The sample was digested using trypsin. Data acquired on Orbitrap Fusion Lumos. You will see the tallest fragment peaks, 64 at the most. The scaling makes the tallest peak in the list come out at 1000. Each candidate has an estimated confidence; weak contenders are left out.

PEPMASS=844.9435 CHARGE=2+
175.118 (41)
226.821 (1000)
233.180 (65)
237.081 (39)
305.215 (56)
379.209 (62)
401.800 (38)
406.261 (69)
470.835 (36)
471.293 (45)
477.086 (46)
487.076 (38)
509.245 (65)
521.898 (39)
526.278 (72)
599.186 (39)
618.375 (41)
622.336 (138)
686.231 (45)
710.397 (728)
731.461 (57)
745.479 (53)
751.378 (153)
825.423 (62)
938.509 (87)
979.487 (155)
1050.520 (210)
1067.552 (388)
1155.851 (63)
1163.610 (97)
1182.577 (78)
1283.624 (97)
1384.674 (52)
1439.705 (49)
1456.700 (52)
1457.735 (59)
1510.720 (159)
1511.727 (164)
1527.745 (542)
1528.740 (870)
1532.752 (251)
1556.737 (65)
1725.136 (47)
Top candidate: (tmtpro)-TTDELDAIFFGR
Reliability: 99%
Error: -1.0 ppm
Matched intensity: 40%
Backbone bonds with an ion: 11 of 11
Order not shown by the fragments: none
Peak annotations:
- y1, 175.118
- whole tag, 305.215
- y3, 379.209
- b1, 406.261
- y4-NH3, 509.245
- y4, 526.278
- b3, 622.336
- y6, 710.397
- b4, 751.378
- y7, 825.423
- y8, 938.509
- b6, 979.487
- b7, 1050.520
- y9, 1067.552
- b8, 1163.610
- y10, 1182.577
- y11, 1283.624
- b10, 1457.735